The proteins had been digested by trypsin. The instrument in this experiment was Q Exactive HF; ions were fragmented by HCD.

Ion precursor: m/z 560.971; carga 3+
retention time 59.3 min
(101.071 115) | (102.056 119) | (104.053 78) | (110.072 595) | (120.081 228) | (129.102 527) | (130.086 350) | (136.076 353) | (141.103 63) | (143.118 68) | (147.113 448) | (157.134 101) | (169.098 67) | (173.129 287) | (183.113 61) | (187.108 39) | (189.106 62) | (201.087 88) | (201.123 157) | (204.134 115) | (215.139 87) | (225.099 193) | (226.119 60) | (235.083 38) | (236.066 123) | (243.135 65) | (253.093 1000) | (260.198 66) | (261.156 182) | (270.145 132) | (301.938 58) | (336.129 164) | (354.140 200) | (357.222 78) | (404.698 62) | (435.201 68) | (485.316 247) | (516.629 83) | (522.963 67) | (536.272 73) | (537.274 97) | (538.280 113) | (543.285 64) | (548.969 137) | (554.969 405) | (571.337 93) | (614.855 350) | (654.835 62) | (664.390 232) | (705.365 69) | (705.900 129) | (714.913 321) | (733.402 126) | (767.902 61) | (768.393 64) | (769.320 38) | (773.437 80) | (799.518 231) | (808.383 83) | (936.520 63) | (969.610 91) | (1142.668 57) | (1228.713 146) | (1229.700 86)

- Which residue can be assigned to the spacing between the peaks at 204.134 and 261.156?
  Between the peaks lies a gap of 57.022, matching glycine (G), for which the residue mass is 57.021.

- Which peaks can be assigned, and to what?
  110.072 (imm H), 129.102 (y1-H2O), 130.086 (y1-NH3), 147.113 (y1), 173.129 (int. TV-CO), 183.113 (int. TV-H2O), 187.108 (y2-NH3), 201.123 (int. TV), 204.134 (y2), 225.099 (a2), 235.083 (b2-H2O), 253.093 (b2), 261.156 (y3), 336.129 (b3-H2O), 354.140 (b3), 435.201 (b4-H2O), 485.316 (y10++), 554.969 (parent-H2O+++), 571.337 (y12++), 614.855 (y13++), 664.390 (y14++), 705.900 (y15-H2O++), 714.913 (y15++), 767.902 (b16++), 769.320 (b8), 799.518 (y8), 969.610 (y10), 1228.713 (y13)

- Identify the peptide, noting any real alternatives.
  DHTVSGN(+0.98)GLGIRIVGGK
Confidence: 98%